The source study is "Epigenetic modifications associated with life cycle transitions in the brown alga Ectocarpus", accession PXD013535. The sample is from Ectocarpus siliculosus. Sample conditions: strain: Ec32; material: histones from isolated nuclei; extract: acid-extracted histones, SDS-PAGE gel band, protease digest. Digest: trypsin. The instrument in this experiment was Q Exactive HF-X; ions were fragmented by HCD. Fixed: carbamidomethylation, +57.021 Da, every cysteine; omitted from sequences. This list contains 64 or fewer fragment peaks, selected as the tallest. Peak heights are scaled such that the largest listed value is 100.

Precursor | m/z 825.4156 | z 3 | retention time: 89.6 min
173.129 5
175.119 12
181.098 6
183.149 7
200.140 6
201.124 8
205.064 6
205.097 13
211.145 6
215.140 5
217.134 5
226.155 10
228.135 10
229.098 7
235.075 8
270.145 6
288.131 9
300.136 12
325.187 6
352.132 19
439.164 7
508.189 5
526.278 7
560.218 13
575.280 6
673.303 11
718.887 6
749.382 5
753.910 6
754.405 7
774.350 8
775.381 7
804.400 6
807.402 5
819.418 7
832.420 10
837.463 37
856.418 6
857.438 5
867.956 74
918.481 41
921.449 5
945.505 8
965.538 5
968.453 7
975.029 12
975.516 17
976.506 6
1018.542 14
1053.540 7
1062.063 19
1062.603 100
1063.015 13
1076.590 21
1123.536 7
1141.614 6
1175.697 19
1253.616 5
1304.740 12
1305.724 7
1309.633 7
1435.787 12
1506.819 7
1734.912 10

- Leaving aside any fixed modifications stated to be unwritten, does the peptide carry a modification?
  Yes, the peptide bears oxidation on M3.

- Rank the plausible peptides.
  FGM[+15.9949]SSLTPMAMELPKPTIFFGR [99%]

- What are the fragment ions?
  173.129,internal SL-CO
175.119,y1
183.149,internal LP-CO
201.124,internal SL
205.064,internal GM[+15.9949]
205.097,b2
211.145,internal LP
215.140,internal LT
226.155,internal PK
235.075,internal M[+15.9949]S
300.136,internal PMA
352.132,b3
439.164,b4
508.189,b5-H2O
526.278,y4
560.218,internal PMAME
575.280,b6-CH4SO
673.303,internal PMAMEL
753.910,y13++
754.405,y13++ M+1
837.463,y7
867.956,y15++
918.481,y16++
975.029,y17++
1018.542,y18++
1053.540,y19-NH3++
1062.063,y19++
1062.603,y9
1175.697,y10
1304.740,y11
1435.787,y12
1506.819,y13
1734.912,y15

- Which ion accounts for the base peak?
  For m/z 1062.603, the assignment is y9: the last 9 residues (PKPTIFFGR), charge 1+.

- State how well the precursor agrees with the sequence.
  The error is +1.7 ppm relative to the theoretical m/z of 825.4142.

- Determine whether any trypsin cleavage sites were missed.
  No, none.

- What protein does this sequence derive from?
  ATP-dependent zinc metalloprotease FtsH (ftsH, D1J722), residues 548 to 569.